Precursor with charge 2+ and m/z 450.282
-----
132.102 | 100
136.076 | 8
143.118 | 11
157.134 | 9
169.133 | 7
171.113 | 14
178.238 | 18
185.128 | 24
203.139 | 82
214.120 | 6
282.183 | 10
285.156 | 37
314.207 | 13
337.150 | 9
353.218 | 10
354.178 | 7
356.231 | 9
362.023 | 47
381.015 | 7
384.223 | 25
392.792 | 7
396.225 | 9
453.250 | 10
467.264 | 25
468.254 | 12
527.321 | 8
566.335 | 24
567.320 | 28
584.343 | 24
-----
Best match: VANVSLLAL [99%]
Modifications: none
Elemental formula: C41H74N10O12
Backbone bonds with an ion: 6 of 8
Observed mass: 898.549 Da
Cleavage: one end was not made by the enzyme
Annotated peaks:
132.102	y1
143.118	a2
171.113	b2
185.128	y2-H2O
203.139	y2
214.120	internal NV
285.156	b3
314.207	internal SLL
356.231	a4
384.223	b4
453.250	b5-H2O
566.335	b6-H2O
567.320	b6-NH3
584.343	b6

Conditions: The study's record names Spodoptera frugiperda and Trichoplusia ni. Sample details: strain: High Five; material: cells; extract: tryptic peptides, high pH reversed-phase prefractionated; method: MaxQuant Andromeda peak list, HCD FTMS. The peptides come from proteins digested with trypsin. Peaks come from MaxQuant's processed lists, in which most multiply charged fragments are given as 1+.